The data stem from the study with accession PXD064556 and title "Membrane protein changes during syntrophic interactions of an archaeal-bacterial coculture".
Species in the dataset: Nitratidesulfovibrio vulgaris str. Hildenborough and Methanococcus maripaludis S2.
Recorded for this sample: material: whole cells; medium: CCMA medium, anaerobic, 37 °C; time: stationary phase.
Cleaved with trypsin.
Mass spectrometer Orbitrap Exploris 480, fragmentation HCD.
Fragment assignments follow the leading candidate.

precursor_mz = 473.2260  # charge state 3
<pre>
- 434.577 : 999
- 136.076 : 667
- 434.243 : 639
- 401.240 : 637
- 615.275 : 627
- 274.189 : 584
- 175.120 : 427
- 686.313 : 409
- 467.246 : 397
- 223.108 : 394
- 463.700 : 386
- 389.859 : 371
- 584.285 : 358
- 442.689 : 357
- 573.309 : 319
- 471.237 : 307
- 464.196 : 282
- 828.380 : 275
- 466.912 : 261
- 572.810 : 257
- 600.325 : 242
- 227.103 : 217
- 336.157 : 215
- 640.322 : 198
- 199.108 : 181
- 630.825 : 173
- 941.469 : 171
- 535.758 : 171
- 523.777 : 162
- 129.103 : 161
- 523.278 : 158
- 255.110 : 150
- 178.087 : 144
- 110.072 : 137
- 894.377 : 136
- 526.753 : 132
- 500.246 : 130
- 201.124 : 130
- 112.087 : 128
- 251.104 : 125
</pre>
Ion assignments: 175.12 -> y1 +R | 274.19 -> y2 +V | 640.32 -> y5 +HND | 828.38 -> y7 +GM | 941.47 -> y8 +L | 471.24 -> y8 2+ | 535.76 -> y9 2+ +E | 584.29 -> y10 2+ +P | 389.86 -> y10 3+ | 251.10 -> b2 +YS | 526.75 -> y9-H2O 2+ | 223.11 -> a2 | 110.07 -> imm(H) | 112.09 -> imm(R-NH3) | 136.08 -> imm(Y)
Candidates:
* YSPELGMHNDVR (99%)
Mods: none; Formula: C60H92N18O20S; Calculated monoisotopic mass: 1416.6456 Da; Intensity explained: 36%; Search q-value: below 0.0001; Organism: Nitratidesulfovibrio vulgaris; Precursor neutral mass: 1416.656 Da